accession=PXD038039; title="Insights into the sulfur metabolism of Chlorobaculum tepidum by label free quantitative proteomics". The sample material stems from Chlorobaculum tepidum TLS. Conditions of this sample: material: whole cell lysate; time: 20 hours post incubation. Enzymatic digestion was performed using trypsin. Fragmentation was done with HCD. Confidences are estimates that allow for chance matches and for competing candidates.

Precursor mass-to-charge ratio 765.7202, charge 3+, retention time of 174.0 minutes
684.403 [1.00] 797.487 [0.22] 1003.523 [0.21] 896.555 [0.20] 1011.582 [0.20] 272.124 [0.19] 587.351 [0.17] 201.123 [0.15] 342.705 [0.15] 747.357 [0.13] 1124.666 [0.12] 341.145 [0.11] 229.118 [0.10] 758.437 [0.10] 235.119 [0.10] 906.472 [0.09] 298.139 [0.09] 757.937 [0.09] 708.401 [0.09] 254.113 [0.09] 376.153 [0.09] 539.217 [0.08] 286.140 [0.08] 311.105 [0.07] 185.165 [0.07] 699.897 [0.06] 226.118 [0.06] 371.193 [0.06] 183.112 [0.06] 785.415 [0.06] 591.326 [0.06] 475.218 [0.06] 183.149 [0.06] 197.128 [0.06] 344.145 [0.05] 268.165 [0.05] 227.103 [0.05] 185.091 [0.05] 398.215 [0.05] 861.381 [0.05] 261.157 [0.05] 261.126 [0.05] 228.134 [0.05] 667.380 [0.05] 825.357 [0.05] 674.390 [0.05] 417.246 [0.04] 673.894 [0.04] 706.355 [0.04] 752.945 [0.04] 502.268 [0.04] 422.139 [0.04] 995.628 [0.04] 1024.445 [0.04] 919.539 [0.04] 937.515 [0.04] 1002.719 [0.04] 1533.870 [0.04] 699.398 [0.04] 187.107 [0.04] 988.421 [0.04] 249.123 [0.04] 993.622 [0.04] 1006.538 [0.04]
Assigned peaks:
y3: 417.246
y5: 587.351
y6: 684.403
y6^2: 342.705
y7: 797.487
y8: 896.555
y9: 1011.582
y10: 1124.666
b8: 861.381
b9: 1024.445
y6-NH3: 667.380
b3-H2O: 272.124
b4-H2O: 371.193
internal TV-H2O: 183.112
internal TV: 201.123
internal VE: 229.118
internal M(+15.99)L: 261.126
internal LPG: 268.165
internal YM(+15.99): 311.105
internal VED: 344.145
internal M(+15.99)LD: 376.153
internal M(+15.99)LDV: 475.218
internal VEYM(+15.99): 539.217
Leading candidate: STTVEDVEYM(+15.99)LDVLPGIIER
Estimated probability: 0.99
PTMs: oxidation on M10 | Elemental formula: C100H163N23O36S | Error: +1.6 ppm | Residues whose order the peaks leave open: S1-E8, G16-I17, I18-R20